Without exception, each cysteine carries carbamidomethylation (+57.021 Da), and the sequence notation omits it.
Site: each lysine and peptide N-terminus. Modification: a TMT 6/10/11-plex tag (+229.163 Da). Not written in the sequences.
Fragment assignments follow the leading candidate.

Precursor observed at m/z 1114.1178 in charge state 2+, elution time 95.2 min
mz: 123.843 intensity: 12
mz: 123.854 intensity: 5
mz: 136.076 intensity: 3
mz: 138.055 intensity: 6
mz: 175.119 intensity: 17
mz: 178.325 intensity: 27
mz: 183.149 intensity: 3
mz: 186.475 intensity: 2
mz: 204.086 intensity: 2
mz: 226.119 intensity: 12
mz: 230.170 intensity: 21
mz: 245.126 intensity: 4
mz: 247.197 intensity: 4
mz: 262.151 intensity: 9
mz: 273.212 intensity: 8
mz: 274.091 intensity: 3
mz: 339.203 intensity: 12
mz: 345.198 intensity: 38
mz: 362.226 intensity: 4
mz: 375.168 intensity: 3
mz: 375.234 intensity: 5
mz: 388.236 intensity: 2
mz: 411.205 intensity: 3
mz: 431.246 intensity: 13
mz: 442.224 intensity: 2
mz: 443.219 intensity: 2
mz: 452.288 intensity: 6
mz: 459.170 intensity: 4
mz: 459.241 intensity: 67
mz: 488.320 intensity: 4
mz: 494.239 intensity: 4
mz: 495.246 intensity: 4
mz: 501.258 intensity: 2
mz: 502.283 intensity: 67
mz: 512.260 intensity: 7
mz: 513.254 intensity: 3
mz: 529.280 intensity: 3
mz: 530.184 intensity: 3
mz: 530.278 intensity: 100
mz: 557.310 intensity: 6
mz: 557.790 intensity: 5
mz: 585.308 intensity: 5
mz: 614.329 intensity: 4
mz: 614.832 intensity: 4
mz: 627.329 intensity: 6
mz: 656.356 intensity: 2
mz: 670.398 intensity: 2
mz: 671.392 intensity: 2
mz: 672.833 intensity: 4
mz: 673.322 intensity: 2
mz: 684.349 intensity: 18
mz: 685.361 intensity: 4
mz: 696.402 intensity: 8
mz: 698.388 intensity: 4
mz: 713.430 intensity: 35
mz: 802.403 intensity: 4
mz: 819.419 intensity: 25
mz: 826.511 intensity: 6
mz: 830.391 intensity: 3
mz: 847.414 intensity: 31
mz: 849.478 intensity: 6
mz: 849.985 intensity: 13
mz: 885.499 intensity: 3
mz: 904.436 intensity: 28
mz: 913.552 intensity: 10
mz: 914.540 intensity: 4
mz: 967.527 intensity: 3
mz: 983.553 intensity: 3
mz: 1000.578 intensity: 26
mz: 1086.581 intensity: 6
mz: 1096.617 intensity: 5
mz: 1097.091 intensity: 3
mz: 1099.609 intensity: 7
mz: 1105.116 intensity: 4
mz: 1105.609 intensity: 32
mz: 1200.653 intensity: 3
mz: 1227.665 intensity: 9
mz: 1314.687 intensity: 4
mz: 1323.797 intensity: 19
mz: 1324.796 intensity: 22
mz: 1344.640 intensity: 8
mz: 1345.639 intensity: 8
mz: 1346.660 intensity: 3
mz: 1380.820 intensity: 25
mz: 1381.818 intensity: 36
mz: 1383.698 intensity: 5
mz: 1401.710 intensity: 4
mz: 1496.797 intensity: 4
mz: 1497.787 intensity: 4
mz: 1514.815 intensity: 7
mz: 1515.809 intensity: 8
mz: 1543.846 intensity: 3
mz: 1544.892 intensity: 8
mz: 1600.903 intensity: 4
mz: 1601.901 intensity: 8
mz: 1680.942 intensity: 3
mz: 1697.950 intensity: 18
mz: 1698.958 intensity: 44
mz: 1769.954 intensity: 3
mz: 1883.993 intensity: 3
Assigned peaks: {"y1+ +R": 175.119, "y2+ +S": 262.151, "y3+ +L": 375.234, "y4+ +L": 488.320, "y6+ +PQ": 713.430, "y7+ +L": 826.511, "y8+ +S": 913.552, "y9+ +S": 1000.578, "y12+ +PII": 1323.797, "y13+ +G": 1380.820, "y15+ +GY": 1600.903, "y16+ +P": 1697.950, "y16++": 849.478, "b1+ +D": 345.198, "b2+ +N": 459.241, "b3+ +A": 530.278, "b4+ +P": 627.329, "b5+ +G": 684.349, "b6+ +Y": 847.414, "b7+ +G": 904.436, "b10+ +PII": 1227.665, "b11+ +S": 1314.687, "b12+ +S": 1401.710, "b13+ +L": 1514.815, "y2-NH3+": 245.126, "y6-NH3+": 696.402, "y9-NH3+": 983.553, "y16-NH3+": 1680.942, "b3-H2O+": 512.260, "b3-NH3+": 513.254, "b6-NH3+": 830.391, "b12-H2O+": 1383.698, "b13-H2O+": 1496.797, "b13-NH3+": 1497.787, "a2+": 431.246, "a3+": 502.283, "a5+": 656.356, "a6+": 819.419, "prec-H2O++": 1105.116, "prec-NH3++": 1105.609, "int. PQ": 226.119, "int. LPQ": 339.203, "int. PGYG": 375.168, "int. LPQL": 452.288, "immonium Y": 136.076, "cleaved tag": 230.170, "y12+ 13C": 1324.796, "y13+ 13C": 1381.818, "b13+ 13C": 1515.809, "y15+ 13C": 1601.901}
Rank 1: DNAPGYGPIISSLPQLLSR
Reliability: 0.99
Formula: C97[13C]4H164N25[15N]O30
Error: -0.0 ppm
Explained intensity: 74%
Bonds covered: 15 of 18
Source protein: Cleavage and polyadenylation specificity factor subunit 5 (NUDT21, O43809)
Location: 203-221
Organism: Homo sapiens
Residues the ladder does not order: P8-I10, P14-Q15

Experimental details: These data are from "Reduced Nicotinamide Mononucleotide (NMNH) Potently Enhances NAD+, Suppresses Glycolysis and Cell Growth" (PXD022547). Source species: Homo sapiens. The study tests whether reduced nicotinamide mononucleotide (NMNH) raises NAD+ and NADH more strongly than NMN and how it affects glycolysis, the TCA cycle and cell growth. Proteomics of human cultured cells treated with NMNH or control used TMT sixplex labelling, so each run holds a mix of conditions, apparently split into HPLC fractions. Conditions of this sample: material: cultured cells. The peptides result from digestion with trypsin. Spectra were acquired by HCD fragmentation; the instrument was Orbitrap Fusion Lumos.